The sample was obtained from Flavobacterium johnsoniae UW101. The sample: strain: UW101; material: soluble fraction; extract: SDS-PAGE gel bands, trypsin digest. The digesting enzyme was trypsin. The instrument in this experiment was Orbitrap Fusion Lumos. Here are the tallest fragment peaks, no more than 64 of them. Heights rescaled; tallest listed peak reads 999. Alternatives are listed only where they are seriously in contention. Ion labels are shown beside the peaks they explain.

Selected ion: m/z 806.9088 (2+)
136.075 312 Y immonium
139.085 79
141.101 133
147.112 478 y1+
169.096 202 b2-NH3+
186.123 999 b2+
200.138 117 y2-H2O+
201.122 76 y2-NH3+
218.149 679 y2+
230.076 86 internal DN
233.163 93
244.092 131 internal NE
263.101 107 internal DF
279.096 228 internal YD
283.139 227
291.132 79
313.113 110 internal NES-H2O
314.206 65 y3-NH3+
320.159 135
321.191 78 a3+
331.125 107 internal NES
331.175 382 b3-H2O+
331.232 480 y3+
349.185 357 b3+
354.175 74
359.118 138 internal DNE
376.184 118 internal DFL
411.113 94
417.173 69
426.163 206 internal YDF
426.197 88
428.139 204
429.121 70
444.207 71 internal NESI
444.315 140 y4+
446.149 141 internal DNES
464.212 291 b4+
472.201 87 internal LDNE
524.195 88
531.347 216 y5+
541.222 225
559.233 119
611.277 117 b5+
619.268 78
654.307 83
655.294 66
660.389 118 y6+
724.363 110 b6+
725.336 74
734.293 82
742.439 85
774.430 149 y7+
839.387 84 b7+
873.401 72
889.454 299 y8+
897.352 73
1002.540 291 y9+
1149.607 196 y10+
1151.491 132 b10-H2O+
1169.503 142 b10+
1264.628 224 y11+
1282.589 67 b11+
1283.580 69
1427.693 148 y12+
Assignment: GKYDFLDNESILAK
Estimated probability: 0.99
Lower-ranked matches: nothing close
PTMs: none; Monoisotopic mass: 1611.8144 Da; Precursor error: -7.1 ppm; Share of listed intensity explained: 77%; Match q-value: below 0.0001; Source protein: Copper-exporting ATPase (Fjoh_2536, A5FGV9); Residues: 62-75; Organism: Flavobacterium johnsoniae; Observed mass: 1611.803 Da